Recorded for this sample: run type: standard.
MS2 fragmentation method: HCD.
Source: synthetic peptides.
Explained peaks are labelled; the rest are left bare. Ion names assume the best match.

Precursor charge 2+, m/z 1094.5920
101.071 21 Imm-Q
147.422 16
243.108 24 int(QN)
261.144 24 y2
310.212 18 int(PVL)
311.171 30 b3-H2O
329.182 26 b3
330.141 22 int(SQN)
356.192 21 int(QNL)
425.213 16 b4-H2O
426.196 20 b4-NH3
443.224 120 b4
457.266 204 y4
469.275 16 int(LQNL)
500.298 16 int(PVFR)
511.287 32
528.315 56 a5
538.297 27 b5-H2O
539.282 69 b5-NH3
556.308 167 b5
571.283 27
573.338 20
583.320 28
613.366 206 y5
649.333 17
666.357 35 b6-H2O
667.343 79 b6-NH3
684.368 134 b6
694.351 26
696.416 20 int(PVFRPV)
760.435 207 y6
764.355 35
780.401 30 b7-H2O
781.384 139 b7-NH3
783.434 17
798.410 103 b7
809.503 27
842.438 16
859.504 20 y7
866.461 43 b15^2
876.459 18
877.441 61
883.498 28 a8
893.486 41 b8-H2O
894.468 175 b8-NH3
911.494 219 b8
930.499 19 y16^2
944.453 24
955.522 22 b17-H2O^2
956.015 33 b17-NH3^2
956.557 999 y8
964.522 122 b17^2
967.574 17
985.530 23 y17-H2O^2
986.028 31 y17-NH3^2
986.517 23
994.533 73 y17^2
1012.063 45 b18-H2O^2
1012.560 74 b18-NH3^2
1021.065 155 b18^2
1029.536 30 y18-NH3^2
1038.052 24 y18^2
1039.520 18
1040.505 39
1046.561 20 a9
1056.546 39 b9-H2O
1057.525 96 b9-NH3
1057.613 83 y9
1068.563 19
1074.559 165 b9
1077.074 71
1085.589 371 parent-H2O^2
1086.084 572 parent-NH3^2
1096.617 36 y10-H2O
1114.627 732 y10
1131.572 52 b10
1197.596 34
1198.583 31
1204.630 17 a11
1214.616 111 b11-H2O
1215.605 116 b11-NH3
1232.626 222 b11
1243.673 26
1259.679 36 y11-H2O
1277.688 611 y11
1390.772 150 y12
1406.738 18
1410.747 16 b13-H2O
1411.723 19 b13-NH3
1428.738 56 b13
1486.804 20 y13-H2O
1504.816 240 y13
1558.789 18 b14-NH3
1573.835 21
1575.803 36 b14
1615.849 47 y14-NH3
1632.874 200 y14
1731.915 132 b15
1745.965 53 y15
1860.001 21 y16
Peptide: LSQNLQNLYGTPVFRPVLE [0.99]
Formula: C100H158N26O29
Cleavages seen: 17 of 18
Observed mass: 2187.169 Da
Residues the ladder does not order: P16-V17